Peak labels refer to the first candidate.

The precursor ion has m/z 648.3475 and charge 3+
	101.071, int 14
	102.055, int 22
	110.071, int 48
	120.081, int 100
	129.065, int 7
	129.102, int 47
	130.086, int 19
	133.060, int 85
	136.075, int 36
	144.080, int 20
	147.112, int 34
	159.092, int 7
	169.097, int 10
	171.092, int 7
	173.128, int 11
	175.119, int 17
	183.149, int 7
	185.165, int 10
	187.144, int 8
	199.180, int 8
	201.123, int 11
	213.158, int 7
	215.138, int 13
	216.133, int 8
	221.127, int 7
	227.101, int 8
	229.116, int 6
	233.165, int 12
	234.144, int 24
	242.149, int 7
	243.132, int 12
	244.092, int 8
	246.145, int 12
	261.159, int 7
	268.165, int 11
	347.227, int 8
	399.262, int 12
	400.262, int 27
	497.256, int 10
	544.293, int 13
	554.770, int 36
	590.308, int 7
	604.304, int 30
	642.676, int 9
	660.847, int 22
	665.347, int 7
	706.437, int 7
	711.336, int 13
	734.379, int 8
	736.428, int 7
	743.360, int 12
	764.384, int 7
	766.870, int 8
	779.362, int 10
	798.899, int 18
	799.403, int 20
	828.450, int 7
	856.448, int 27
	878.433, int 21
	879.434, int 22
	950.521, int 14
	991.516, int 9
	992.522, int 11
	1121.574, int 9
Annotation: 147.112: y1 +K; 234.144: y2 +S; 347.227: y3 +L; 736.428: y6 +LFE; 950.521: y8 +DV; 544.293: y9²⁺ +H; 743.360: b6; 856.448: b7 +L; 497.256: b8²⁺ +H; 554.770: b9²⁺ +D; 604.304: b10²⁺ +V; 660.847: b11²⁺ +L; 734.379: b12²⁺ +F; 798.899: b13²⁺ +E; 129.102: y1-H2O; 130.086: y1-NH3; 216.133: y2-H2O; 764.384: y13-NH3²⁺; 828.450: a7; 642.676: prec-NH3³⁺; 173.128: int(SL-CO); 185.165: int(VL-CO); 201.123: int(SL); 213.158: int(VL); 215.138: int(IE-CO); 233.165: int(LF-CO); 243.132: int(IE); 261.159: int(LF); 101.071: immonium Q; 102.055: immonium E; 110.071: immonium H; 120.081: immonium F; 799.403: b13²⁺ isotope
First choice: RIEEQSLHDVLFELSK (99%)
Mods: none; Formula: C86H139N23O28; Precursor mass error: +2.4 ppm; Matched intensity: 60%; Cleavages seen: 10 of 15; Measured neutral mass: 1942.021 Da; Order not shown by the fragments: R1-S6

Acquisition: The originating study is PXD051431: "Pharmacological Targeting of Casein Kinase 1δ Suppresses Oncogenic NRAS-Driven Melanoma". Sample from Homo sapiens. Recorded for this sample: material: cells; treatment: bait: FLAG-S-USP46; extract: tandem affinity purification (anti-FLAG then S-protein). Digested with trypsin. Instrument: Q Exactive, HCD.